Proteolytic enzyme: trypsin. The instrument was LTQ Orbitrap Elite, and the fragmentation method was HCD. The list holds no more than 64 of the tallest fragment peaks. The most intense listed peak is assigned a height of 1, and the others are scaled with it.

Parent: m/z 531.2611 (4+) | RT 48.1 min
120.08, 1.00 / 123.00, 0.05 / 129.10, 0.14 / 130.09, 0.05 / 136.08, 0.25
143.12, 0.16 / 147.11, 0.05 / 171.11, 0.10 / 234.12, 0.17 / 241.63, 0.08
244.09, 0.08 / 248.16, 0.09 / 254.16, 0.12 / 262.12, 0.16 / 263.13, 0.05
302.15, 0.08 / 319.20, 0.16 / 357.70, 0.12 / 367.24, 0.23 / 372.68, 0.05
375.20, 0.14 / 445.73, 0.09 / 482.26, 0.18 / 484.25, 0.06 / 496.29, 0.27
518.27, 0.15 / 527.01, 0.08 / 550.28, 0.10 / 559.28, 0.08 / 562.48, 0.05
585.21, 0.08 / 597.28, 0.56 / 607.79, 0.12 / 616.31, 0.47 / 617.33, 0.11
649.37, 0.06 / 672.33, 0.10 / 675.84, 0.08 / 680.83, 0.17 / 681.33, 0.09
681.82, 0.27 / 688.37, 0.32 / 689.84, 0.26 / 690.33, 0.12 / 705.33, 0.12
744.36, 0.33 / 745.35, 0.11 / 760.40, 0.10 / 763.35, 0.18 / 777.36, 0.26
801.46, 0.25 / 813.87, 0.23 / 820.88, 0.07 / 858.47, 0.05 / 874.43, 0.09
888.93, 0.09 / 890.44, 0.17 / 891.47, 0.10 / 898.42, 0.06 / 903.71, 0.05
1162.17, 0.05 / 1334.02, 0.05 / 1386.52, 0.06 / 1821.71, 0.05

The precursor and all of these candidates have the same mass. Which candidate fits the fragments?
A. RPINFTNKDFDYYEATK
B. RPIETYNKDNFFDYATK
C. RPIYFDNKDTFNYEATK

B fits best. Tally of matched b and y ions: 6 for A, 20 for B and 5 for C.

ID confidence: confident, 99%
Fragment ions:
- 120.08: imm(F)
- 129.10: y(1)-H2O
- 130.09: y(1)-NH3
- 136.08: imm(Y)
- 147.11: y(1)
- 234.12: internal-NF-CO
- 241.63: y(4)²⁺
- 248.16: y(2)
- 254.16: b(2)
- 262.12: internal-NF
- 319.20: y(3)
- 367.24: b(3)
- 372.68: y(6)²⁺
- 482.26: y(4)
- 496.29: b(4)
- 527.01: parent-NH3⁴⁺
- 550.28: b(9)-H2O²⁺
- 559.28: b(9)²⁺
- 597.28: y(5)
- 607.79: b(10)-NH3²⁺
- 616.31: b(10)²⁺
- 680.83: b(11)-H2O²⁺
- 681.33: b(11)-NH3²⁺
- 681.82: y(11)²⁺
- 689.84: b(11)²⁺
- 744.36: y(6)
- 760.40: b(6)
- 763.35: y(12)²⁺
- 813.87: y(13)²⁺
- 820.88: b(13)²⁺
- 874.43: b(7)